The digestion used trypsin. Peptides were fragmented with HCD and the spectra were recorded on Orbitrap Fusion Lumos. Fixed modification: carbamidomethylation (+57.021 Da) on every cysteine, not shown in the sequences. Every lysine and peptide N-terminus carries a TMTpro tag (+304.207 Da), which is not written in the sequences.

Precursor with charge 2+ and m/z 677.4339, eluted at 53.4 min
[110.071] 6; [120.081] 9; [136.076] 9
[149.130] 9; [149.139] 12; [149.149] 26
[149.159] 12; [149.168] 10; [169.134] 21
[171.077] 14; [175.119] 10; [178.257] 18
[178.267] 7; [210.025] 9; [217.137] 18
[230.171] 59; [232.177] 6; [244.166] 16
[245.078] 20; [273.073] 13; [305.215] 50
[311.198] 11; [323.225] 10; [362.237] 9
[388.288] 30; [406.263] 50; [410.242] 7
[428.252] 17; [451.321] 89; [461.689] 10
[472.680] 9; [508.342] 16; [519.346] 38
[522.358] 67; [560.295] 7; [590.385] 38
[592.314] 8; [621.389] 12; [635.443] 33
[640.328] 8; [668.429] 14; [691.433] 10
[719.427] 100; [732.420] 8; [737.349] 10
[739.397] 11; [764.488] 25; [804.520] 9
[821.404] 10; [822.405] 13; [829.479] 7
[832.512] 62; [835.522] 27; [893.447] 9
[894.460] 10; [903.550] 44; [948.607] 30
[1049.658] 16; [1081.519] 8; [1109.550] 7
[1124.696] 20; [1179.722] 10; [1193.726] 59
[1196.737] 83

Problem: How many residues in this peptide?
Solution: Number of residues: 7.

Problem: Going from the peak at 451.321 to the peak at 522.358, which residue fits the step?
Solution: The match is alanine (A): gap 71.037, residue mass 71.037.

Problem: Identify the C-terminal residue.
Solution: Lysine (K).

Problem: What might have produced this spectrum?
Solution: TLAEIAK (0.95)

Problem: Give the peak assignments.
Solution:
- y1, 451.321
- y2, 522.358
- y3, 635.443
- y4, 764.488
- y5, 835.522
- y6, 948.607
- b1, 406.263
- b2, 519.346
- b3, 590.385
- b4, 719.427
- b5, 832.512
- b6, 903.550
- a4, 691.433
- a5, 804.520
- parent-H2O++, 668.429
- intact tag, 305.215

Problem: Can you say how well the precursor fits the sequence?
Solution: The expected m/z is 677.4335, making the error +0.6 ppm.

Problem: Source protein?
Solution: Paraspeckle component 1 (Pspc1, Q8R326), residues 127 to 133 (not unique: other genes encoding it, 2).

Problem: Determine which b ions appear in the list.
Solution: b1, b2, b3, b4, b5 and b6.

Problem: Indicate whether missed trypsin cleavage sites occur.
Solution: There are none.